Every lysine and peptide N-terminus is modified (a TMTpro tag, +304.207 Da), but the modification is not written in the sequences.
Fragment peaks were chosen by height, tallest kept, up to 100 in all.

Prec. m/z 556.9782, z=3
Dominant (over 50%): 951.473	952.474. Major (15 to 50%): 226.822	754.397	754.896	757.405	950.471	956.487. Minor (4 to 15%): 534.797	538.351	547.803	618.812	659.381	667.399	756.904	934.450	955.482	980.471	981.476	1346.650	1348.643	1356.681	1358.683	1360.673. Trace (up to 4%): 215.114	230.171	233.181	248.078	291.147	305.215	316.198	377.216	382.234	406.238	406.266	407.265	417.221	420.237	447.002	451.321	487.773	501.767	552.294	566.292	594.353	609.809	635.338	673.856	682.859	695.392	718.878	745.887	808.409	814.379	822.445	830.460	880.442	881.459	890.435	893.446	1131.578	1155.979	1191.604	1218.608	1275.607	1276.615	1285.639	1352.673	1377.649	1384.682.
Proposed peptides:
1. RNTYYESK	0.90
Mods: only the fixed ones; Formula: C62[13C]14H119N15[15N]4O22; Monoisotopic mass: 1667.9128 Da; Explained intensity: 9%; Cleavages seen: 4 of 7; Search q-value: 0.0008; Protein: PLD phosphodiesterase domain-containing protein (Bd3603, Q6MHE6); Position in protein: 356-363; Neutral mass: 1667.913 Da
Peak assignments:
305.215  tag ion
420.237  b4++
451.321  y1+
501.767  b5++
538.351  y2+
566.292  b6++
609.809  b7++
659.381  b3-NH3+
667.399  y3+
822.445  b4-NH3+
830.460  y4+
1131.578  b6+
1218.608  b7+

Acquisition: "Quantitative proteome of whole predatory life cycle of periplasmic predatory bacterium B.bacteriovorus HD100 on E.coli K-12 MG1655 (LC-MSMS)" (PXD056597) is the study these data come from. organism=Bdellovibrio bacteriovorus HD100. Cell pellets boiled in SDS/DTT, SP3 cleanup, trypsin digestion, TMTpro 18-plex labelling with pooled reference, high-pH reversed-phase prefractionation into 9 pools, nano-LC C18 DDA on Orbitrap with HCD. Sample details: strain: HD100 and K-12 MG1655; material: cell pellet; genotype: wild type; medium: Ca/HEPES buffer. Digestion of the proteins employed trypsin. Tandem mass spectra were obtained on Orbitrap Fusion Lumos.